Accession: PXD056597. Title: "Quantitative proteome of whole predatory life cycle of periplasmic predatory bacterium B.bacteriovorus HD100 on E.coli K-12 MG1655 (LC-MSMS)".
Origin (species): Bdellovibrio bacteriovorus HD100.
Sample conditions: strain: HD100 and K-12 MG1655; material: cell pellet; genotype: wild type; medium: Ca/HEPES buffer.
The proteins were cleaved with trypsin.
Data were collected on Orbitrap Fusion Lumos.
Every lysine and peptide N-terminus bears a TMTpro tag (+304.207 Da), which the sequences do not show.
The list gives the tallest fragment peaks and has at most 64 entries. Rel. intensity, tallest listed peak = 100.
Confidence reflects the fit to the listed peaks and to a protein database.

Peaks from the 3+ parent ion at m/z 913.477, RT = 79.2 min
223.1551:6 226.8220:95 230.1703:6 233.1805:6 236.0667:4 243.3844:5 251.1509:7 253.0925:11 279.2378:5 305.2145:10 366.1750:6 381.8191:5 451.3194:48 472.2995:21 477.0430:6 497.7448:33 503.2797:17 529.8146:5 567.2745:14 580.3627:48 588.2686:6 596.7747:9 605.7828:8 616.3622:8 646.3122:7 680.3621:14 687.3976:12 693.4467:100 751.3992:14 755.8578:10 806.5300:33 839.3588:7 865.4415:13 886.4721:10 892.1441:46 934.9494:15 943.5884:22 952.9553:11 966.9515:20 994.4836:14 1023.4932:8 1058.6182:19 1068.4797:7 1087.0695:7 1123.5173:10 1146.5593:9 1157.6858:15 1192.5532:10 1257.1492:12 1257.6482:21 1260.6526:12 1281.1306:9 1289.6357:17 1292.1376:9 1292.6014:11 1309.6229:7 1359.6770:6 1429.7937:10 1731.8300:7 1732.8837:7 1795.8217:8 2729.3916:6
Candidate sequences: {"M[Oxidation]DIANEESVNSAVDHILEK": 0.99}
PTMs: oxidation on M1
Bonds covered: 14 of 18
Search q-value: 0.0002
Protein match: 3-oxoacyl-[acyl-carrier-protein] reductase (B9G79_09045, A0A1Z3N8A1)
Location: 63-81
Species: Bdellovibrio bacteriovorus
Neutral mass: 2737.409 Da
Order not fixed by the main ion series: M1-D2, S8-V9, N10-A12
Marked peaks:
223.1551 6 int. HI-CO
226.8220 95 ?
230.1703 6 ?
233.1805 6 ?
236.0667 4 ?
243.3844 5 ?
251.1509 7 int. HI
253.0925 11 int. DH
279.2378 5 ?
305.2145 10 intact tag
366.1750 6 int. DHI
381.8191 5 ?
451.3194 48 y1
472.2995 21 y5^2
477.0430 6 ?
497.7448 33 ?
503.2797 17 b2-CH4SO
529.8146 5 y6^2
567.2745 14 b2
580.3627 48 y2
588.2686 6 ?
596.7747 9 ?
605.7828 8 ?
616.3622 8 b3-CH4SO
646.3122 7 ?
680.3621 14 b3
687.3976 12 b4-CH4SO
693.4467 100 y3
751.3992 14 b4
755.8578 10 ?
806.5300 33 y4
839.3588 7 ?
865.4415 13 b5
886.4721 10 ?
892.1441 46 p-CH4SO^3
934.9494 15 ?
943.5884 22 y5
952.9553 11 ?
966.9515 20 b15^2
994.4836 14 b6
1023.4932 8 b16^2
1058.6182 19 y6
1068.4797 7 ?
1087.0695 7 ?
1123.5173 10 b7
1146.5593 9 b8-CH4SO
1157.6858 15 y7
1192.5532 10 b8-H2O
1257.1492 12 ?
1257.6482 21 ?
1260.6526 12 ?
1281.1306 9 ?
1289.6357 17 ?
1292.1376 9 ?
1292.6014 11 b9-NH3
1309.6229 7 b9
1359.6770 6 b10-CH4SO
1429.7937 10 y10
1731.8300 7 b14-CH4SO
1732.8837 7 ?
1795.8217 8 b14
2729.3916 6 ?